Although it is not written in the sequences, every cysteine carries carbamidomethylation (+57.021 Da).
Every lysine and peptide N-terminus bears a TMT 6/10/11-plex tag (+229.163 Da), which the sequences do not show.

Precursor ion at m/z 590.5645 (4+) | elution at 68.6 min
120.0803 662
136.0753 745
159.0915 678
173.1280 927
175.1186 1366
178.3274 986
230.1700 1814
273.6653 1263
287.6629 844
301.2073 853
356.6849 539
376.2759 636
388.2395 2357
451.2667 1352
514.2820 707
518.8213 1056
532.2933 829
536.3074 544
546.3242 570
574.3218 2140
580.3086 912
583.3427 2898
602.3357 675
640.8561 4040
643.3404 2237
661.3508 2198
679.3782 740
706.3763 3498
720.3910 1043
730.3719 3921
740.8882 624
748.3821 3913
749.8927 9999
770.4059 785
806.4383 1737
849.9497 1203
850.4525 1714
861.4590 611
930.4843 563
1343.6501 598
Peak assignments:
m/z 136.0753: Imm-Y
m/z 159.0915: Imm-W
m/z 175.1186: y1
m/z 230.1700: intact tag
m/z 301.2073: b1
m/z 388.2395: b2
m/z 451.2667: y3
m/z 518.8213: y6²⁺
m/z 546.3242: a3
m/z 574.3218: b3
m/z 580.3086: y4
m/z 583.3427: y7²⁺
m/z 602.3357: internal DEK
m/z 640.8561: y8²⁺
m/z 643.3404: b4-H2O
m/z 661.3508: b4
m/z 679.3782: y5
m/z 706.3763: y9²⁺
m/z 720.3910: a5
m/z 730.3719: b5-H2O
m/z 740.8882: y10-H2O²⁺
m/z 748.3821: b5
m/z 749.8927: y10²⁺
m/z 806.4383: y11²⁺
m/z 849.9497: y12²⁺
m/z 850.4525: y12²⁺+i
m/z 861.4590: b6
m/z 930.4843: b7-H2O
Candidate sequences:
- ASWSSLSMDEKVELYR [near certain, 99%]
Modifications: only the fixed ones
Chemical formula: C99[13C]8H169N23[15N]2O32S
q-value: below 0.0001
Source protein: Cytochrome c oxidase subunit 4 isoform 1, mitochondrial (COX4I1, P13073)
Taxon: Homo sapiens
Measured neutral mass: 2358.229 Da

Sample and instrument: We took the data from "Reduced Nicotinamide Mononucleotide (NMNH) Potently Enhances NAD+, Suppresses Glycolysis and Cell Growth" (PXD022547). The sample was taken from Homo sapiens. Experimental condition: material: cultured cells. Peptides were generated by digestion with trypsin. The peptide ions were fragmented by HCD; the mass spectrometer was Orbitrap Fusion Lumos.